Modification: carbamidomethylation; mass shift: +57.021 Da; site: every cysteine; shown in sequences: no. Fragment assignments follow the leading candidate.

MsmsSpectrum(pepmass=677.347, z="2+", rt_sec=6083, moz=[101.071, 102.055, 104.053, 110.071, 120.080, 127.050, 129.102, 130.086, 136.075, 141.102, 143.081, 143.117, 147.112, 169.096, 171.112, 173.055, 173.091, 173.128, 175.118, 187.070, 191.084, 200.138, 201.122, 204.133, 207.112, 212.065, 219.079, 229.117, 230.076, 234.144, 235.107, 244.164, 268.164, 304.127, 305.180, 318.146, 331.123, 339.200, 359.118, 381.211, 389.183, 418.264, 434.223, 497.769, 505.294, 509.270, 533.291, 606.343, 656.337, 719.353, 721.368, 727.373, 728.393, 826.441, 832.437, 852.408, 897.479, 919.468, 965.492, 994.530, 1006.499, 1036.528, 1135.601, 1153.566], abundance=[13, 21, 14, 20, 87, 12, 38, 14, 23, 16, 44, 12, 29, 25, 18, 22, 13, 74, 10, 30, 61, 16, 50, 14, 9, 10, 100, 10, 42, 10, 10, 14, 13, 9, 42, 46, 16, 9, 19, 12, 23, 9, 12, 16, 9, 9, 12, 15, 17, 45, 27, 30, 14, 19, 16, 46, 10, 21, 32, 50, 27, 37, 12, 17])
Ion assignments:
y1 +K	147.112
y2 +G	204.133
y3 +T	305.180
y4 +I	418.264
y5 +S	505.294
y6 +T	606.343
y7 +D	721.368
y8 +M	852.408
y9 +L	965.492
y10 +A	1036.528
y11 +V	1135.601
b2 +SM	219.079
b3 +V	318.146
b4 +A	389.183
y1-H2O	129.102
y1-NH3	130.086
a2	191.084
imm M	104.053
Leading candidate: SMVALMDTSITGK 90%
Mods: none | Molecular formula: C56H100N14O20S2 | Monoisotopic mass: 1352.6680 Da | Protein: Zgc:136872 (LOC115565930, A0A671WMB8) | Location: 616-628

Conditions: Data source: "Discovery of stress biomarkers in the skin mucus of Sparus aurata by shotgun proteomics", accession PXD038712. The sample analysed here came from Sparus aurata. Experimental condition: material: skin mucus; treatment: hypoxia. The protease here was trypsin. Instrument | Q Exactive.